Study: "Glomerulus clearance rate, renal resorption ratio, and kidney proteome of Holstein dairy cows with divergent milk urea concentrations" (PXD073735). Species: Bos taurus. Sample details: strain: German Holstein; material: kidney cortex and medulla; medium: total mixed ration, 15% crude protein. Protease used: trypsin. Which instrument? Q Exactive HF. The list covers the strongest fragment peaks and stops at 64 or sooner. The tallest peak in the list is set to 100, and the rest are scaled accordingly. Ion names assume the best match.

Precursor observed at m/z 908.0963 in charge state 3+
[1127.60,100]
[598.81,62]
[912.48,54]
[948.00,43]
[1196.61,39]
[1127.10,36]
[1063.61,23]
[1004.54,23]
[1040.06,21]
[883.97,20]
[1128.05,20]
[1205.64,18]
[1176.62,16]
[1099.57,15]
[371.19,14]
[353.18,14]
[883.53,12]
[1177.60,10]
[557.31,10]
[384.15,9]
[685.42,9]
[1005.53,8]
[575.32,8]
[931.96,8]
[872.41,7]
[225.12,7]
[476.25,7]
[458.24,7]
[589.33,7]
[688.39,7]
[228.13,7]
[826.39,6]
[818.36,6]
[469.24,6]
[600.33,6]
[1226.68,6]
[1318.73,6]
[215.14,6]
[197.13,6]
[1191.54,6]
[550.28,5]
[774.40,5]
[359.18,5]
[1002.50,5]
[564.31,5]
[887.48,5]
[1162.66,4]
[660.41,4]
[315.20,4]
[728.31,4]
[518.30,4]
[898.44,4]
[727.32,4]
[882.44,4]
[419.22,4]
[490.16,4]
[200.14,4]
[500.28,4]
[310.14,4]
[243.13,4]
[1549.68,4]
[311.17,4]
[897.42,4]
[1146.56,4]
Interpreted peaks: 315.20 y3 +PAK, 600.33 y6 +PTS, 774.40 y8 +SS, 887.48 y9 +L, 1002.50 y10 +D, 1099.57 y11 +P, 550.28 y11(2+), 1196.61 y12 +P, 598.81 y12(2+), 818.36 y23(3+), 872.41 b8, 1191.54 b11 +FGD, 200.14 y2-H2O
Call: LGVDQMDLFGDM[+15.9949]STPPDLSSPTSPAK (good)
Chemical formula: C116H184N28O43S2; Calculated monoisotopic mass: 2721.2513 Da; Mass error: +5.8 ppm; Cleavages seen: 10 of 25; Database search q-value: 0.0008; Protein: DAB adaptor protein 2 (DAB2, A0A3Q1LKF9); Residues: 206-231; Protein's organism: Bos taurus; Observed mass: 2721.267 Da; Stretches of unproven order: L1-V3, D4-L8, F9-D11, M12-T14, P21-S23, P24-K26
Further peaks fit a co-eluting peptide: GISAFLVPM[+15.9949]PTPGLTLGK/2 at m/z 908.01, with 476.25 b5, 589.33 b6, 685.42 y7, 883.53 y9, 1226.68 y12